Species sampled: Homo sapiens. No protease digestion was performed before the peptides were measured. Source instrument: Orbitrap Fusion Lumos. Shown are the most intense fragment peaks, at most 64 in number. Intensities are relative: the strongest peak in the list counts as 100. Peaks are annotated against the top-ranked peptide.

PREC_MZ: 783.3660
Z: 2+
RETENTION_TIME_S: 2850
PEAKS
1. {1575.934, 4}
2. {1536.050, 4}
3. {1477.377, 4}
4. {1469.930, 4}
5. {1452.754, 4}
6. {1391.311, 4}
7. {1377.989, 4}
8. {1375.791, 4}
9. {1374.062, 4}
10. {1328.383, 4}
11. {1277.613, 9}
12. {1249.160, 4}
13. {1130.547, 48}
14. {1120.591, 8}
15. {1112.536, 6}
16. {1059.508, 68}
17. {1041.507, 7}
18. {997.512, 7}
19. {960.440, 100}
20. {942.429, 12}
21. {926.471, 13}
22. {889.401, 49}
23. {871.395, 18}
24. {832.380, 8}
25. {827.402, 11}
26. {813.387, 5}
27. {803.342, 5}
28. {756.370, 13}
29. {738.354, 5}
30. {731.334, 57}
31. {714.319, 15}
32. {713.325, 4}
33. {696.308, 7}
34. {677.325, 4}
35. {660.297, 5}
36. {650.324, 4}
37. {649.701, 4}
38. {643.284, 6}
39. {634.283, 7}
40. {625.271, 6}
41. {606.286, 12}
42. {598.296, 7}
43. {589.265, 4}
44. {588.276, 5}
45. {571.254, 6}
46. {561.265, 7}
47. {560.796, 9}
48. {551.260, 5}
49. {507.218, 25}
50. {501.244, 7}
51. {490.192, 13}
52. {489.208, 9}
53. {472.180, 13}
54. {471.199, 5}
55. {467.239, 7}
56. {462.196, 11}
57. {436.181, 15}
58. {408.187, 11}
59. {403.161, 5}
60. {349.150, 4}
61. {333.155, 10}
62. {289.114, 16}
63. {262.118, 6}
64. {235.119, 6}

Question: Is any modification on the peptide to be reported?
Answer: No reportable modification.

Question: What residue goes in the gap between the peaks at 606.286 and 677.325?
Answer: The gap comes to 71.039. The residue that fits is alanine (A), residue mass 71.037.

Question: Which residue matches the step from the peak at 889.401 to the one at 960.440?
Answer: The gap comes to 71.039. The residue that fits is alanine (A), residue mass 71.037.

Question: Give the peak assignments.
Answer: 634.283 y5 | 731.334 y6 | 832.380 y7 | 889.401 y8 | 960.440 y9 | 1059.508 y10 | 1130.547 y11 | 1277.613 y12 | 289.114 b3 | 436.181 b4 | 507.218 b5 | 606.286 b6 | 677.325 b7 | 660.297 b13^2+ | 713.325 y6-18 | 871.395 y8-18 | 942.429 y9-18 | 1041.507 y10-18 | 1112.536 y11-18 | 489.208 b5-18 | 490.192 b5-17 | 588.276 b6-18 | 589.265 b6-17 | 408.187 a4 | 235.119 internal PH | 262.118 internal NF | 333.155 internal NFA | 349.150 internal SNF | 501.244 internal HSYI | 598.296 internal PHSYI

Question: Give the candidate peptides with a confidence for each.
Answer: SSNFAVAGTPHSYID (prob. 99%)

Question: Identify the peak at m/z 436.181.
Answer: The peak at m/z 436.181 is assigned to b4, which represents the first 4 residues (SSNF), charge 1+.

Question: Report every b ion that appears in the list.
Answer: b3, b4, b5, b6, b7 and b13.

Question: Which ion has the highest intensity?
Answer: What appears at m/z 960.440 is y9, namely the last 9 residues (AGTPHSYID), charge 1+.

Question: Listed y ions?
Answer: y5, y6, y7, y8, y9, y10, y11 and y12.